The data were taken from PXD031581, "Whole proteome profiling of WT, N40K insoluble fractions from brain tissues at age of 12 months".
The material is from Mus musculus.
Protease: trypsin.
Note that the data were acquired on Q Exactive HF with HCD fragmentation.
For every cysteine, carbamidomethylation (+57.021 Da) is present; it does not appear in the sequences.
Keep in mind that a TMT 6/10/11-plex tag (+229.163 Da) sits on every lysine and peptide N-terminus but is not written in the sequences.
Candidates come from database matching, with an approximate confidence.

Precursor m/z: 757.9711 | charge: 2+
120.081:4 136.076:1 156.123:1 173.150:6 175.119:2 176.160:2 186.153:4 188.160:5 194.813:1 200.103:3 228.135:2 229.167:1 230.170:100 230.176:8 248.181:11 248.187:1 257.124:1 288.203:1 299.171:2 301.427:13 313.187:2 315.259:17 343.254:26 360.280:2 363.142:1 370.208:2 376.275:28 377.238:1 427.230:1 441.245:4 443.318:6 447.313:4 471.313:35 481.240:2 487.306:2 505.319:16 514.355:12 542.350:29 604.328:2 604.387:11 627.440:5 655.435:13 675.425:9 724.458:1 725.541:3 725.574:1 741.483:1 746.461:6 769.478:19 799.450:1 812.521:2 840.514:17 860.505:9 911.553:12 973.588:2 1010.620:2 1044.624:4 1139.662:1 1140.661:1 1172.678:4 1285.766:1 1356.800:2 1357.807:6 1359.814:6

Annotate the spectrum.
tag ion at 230.170, b2 at 471.313, b3 at 542.350, y1 at 376.275, b1 at 343.254, b5 at 769.478, b6 at 840.514, a1 at 315.259, y2 at 505.319, b4 at 655.435, b7 at 911.553, a3 at 514.355, y3 at 604.387, y6 at 860.505, y4 at 675.425, a2 at 443.318, y5 at 746.461, a4 at 627.440, y8 at 1044.624, y9 at 1172.678, internal-QA at 200.103, b8 at 1010.620, internal-ALN at 299.171, internal-ALNA at 370.208, internal-QAL at 313.187, a6 at 812.521, y7 at 973.588, y2-H2O at 487.306, internal-LN at 228.135, b9 M+1 at 1140.661, internal-NAA at 257.124, b9 at 1139.662, a5 at 741.483, internal-QALN at 427.230

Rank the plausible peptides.
- LQALNAAVEK | 99%

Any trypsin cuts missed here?
No.